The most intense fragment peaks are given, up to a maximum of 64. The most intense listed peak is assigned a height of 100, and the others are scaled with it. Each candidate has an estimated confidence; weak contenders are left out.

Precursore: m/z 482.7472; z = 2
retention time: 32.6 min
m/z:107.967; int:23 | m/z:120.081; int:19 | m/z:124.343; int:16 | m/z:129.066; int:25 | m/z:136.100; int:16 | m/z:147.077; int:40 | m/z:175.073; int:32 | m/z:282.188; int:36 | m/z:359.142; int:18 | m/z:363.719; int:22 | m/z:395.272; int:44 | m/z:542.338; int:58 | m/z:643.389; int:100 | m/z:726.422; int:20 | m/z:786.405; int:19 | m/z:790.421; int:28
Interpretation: SSM(ox)TFLTR(+6) (confidence 99%)
PTMs: oxidation on M3 and a heavy SILAC label on R8; Theoretical neutral mass: 963.4791 Da; Mass error: +0.8 ppm; Matched intensity: 73%; Backbone bonds with an ion: 5 of 7; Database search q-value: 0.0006; Neutral mass: 963.480 Da
Annotated peaks: 282.19 is y2+ | 395.27 is y3+ | 542.34 is y4+ | 643.39 is y5+ | 790.42 is y6+ | 175.07 is b2+ | 726.42 is y6-CH4SO+ | 147.08 is a2+ | 120.08 is imm(F)

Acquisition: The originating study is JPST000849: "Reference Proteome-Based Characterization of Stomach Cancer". The origin of the sample is Homo sapiens. Experimental condition: strain: MKN-45; material: cells; health: stomach cancer; fraction: fraction 7. The proteins had been digested by trypsin. The peptide ions were fragmented by HCD; the mass spectrometer was Q Exactive.